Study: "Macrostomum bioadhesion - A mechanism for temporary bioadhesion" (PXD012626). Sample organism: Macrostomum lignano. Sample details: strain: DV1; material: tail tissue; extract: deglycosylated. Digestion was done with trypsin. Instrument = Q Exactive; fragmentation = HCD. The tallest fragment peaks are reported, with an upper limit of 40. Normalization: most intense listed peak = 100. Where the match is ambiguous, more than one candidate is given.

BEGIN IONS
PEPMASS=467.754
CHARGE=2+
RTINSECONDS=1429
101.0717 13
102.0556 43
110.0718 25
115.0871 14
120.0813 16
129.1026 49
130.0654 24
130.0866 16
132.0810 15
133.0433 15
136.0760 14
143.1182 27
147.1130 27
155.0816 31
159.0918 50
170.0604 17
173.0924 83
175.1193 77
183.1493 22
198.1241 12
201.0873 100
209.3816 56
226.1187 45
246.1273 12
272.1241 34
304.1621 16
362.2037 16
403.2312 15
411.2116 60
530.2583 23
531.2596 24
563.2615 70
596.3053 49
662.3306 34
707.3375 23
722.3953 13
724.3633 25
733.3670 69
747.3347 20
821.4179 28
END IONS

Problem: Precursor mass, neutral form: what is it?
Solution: With 1.00728 as the proton mass, (m/z − 1.00728) × 2 = 933.493 Da.

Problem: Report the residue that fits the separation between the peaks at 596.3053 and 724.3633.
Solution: With a residue mass of 128.0586, glutamine (Q) matches the gap of 128.0580.

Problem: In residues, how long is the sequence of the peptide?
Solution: Number of residues: 8.

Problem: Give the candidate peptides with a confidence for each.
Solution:
#1 IPQSFSQK: 99%

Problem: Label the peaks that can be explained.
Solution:
101.07  imm(Q)
120.08  imm(F)
129.10  y1-H2O
130.09  y1-NH3
147.11  y1
183.15  a2
362.20  y3
411.21  y7++
596.31  y5
707.34  y6-NH3
724.36  y6
821.42  y7

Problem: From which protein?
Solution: Uncharacterized protein (BOX15_Mlig030465g1, A0A267EJ58), residues 13 to 20; number of other genes with the same peptide: 1.

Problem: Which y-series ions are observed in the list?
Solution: y1, y3, y5, y6 and y7.

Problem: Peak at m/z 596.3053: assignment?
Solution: The ion observed at m/z 596.3053 is y5. It represents the last 5 residues (SFSQK), charge 1+.

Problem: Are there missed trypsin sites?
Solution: None present.